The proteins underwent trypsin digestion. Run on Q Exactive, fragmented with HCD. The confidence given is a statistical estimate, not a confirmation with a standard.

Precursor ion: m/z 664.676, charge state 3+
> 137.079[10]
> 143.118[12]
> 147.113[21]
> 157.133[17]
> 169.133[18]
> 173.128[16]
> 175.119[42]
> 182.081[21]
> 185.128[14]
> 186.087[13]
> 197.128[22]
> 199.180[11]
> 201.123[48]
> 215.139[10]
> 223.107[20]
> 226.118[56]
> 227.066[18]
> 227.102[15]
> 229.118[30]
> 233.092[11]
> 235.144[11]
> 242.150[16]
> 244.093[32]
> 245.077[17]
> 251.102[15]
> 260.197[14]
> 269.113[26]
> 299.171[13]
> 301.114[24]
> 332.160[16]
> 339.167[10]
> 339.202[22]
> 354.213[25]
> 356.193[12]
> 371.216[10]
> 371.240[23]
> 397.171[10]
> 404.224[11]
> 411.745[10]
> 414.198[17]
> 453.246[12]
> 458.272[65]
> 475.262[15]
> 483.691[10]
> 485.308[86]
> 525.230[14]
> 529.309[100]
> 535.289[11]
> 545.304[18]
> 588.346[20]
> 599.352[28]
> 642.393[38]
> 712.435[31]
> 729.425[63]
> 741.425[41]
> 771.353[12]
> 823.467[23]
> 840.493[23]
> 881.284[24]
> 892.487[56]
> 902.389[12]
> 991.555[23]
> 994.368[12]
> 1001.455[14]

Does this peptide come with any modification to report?
None to report.

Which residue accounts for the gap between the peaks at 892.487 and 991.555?
Here the gap is 99.068, a match for valine (V) with its residue mass of 99.068.

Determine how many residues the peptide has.
Length: 18 residues.

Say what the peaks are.
175.119,y1
371.240,y3
458.272,y4
529.309,y5
642.393,y6
729.425,y7
892.487,y8
991.555,y9
245.077,b2
771.353,b7
902.389,b8
1001.455,b9
354.213,y3-17
227.066,b2-18
397.171,b4-18
525.230,b5-18
299.171,int LGQ
414.198,int DLGQ

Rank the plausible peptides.
EDLGQIDMVVYSLASPVR, probability 99%

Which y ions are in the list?
y1, y3, y4, y5, y6, y7, y8 and y9.

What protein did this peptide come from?
Enoyl-[acyl-carrier-protein] reductase [NADH] (fabV, B6EHQ2), residues 127 to 144.